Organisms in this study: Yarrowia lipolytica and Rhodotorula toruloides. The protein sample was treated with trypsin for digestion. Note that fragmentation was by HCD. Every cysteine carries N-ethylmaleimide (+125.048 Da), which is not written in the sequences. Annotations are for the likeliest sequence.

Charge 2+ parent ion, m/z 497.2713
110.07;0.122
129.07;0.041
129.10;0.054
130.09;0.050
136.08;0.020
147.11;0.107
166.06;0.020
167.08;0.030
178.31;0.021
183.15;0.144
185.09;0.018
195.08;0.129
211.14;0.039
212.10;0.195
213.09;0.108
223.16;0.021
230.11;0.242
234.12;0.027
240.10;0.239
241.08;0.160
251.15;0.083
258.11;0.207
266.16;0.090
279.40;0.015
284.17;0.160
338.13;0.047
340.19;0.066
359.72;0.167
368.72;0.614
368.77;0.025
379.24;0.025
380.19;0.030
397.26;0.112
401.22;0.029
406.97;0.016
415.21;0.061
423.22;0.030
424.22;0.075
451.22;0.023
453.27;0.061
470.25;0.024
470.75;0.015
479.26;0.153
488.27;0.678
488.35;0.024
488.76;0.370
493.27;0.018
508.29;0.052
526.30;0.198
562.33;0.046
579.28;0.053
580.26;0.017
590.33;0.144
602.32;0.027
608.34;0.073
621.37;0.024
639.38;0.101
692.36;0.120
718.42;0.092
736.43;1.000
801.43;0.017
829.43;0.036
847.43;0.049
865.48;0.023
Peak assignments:
m/z 147.11: y1 +K
m/z 284.17: y2 +H
m/z 397.26: y3 +L
m/z 526.30: y4 +E
m/z 639.38: y5 +I
m/z 736.43: y6 +P
m/z 368.72: y6 2+
m/z 865.48: y7 +E
m/z 258.11: b2 +QE
m/z 847.43: b7
m/z 424.22: b7 2+
m/z 129.10: y1-H2O
m/z 130.09: y1-NH3
m/z 266.16: y2-H2O
m/z 379.24: y3-H2O
m/z 508.29: y4-H2O
m/z 621.37: y5-H2O
m/z 718.42: y6-H2O
m/z 359.72: y6-H2O 2+
m/z 240.10: b2-H2O
m/z 241.08: b2-NH3
m/z 338.13: b3-NH3
m/z 451.22: b4-NH3
m/z 579.28: b5-H2O
m/z 580.26: b5-NH3
m/z 692.36: b6-H2O
m/z 829.43: b7-H2O
m/z 415.21: b7-H2O 2+
m/z 230.11: a2
m/z 488.27: p-H2O 2+
m/z 488.76: p-NH3 2+
m/z 183.15: internal-PI-CO
m/z 211.14: internal-PI
m/z 223.16: internal-LH-CO
m/z 251.15: internal-LH
m/z 340.19: internal-EPI
m/z 380.19: internal-ELH
m/z 453.27: internal-PIEL
m/z 590.33: internal-PIELH
m/z 110.07: immonium H
Leading candidate: QEPIELHK
P(correct): 99%
Calculated monoisotopic mass: 992.5291 Da
Precursor mass error: -1.1 ppm
Share of listed intensity explained: 84%
Bonds covered: 7 of 7
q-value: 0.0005
Measured neutral mass: 992.528 Da
Order taken from the database: none